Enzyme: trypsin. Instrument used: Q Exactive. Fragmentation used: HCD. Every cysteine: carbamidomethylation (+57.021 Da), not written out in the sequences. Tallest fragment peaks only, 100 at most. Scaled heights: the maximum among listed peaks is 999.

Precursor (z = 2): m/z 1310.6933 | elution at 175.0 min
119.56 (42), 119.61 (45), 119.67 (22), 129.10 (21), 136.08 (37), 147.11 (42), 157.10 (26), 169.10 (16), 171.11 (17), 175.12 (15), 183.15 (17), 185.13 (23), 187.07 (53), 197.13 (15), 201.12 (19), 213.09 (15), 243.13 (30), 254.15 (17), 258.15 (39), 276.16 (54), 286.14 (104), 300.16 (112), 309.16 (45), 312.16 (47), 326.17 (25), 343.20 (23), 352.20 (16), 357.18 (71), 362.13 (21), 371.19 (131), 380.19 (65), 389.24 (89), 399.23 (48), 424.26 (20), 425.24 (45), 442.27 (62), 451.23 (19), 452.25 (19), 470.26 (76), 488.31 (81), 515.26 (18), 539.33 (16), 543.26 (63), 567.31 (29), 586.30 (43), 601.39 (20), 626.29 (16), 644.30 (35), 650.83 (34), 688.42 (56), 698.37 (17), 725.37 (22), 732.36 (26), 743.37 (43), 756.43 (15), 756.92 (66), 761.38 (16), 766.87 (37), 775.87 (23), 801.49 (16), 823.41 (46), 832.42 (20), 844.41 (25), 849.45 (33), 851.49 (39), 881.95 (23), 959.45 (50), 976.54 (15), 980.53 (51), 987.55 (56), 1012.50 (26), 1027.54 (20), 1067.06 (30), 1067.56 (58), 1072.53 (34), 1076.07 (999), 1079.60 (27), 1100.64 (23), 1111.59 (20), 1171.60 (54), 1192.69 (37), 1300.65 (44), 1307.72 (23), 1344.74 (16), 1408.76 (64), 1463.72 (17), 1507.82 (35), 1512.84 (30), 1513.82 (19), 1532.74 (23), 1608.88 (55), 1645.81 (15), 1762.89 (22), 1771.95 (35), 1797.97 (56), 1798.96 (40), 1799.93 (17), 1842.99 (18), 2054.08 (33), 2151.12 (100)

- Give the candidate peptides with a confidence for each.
  VGELAPPNAYTVTDLVEYSIVIEK - 0.99

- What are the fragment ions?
  a(2) 129.10; Imm-Y 136.08; y(1) 147.11; b(2) 157.10; int. AP 169.10; int. LA 185.13; int. GE 187.07; int. TV 201.12; int. EL 243.13; a(3) 258.15; y(2) 276.16; b(3) 286.14; int. GEL 300.16; int. PPN 309.16; int. GELA 371.19; int. APPN 380.19; y(3) 389.24; b(4) 399.23; a(5) 442.27; b(5)-H2O 452.25; b(5) 470.26; y(4) 488.31; int. PPNAY 543.26; b(6) 567.31; y(5) 601.39; int. PPNAYT 644.30; y(6) 688.42; b(8)-NH3 761.38; b(9)-NH3 832.42; b(9) 849.45; y(7) 851.49; y(8) 980.53; b(10) 1012.50; y(18)^2 1027.54; y(19)-H2O^2 1067.06; y(19)-NH3^2 1067.56; y(19)^2 1076.07; y(9) 1079.60; y(20)^2 1111.59; y(10) 1192.69; y(11) 1307.72; y(12) 1408.76; y(13) 1507.82; y(14) 1608.88; y(15) 1771.95; y(16) 1842.99; y(18) 2054.08; y(19) 2151.12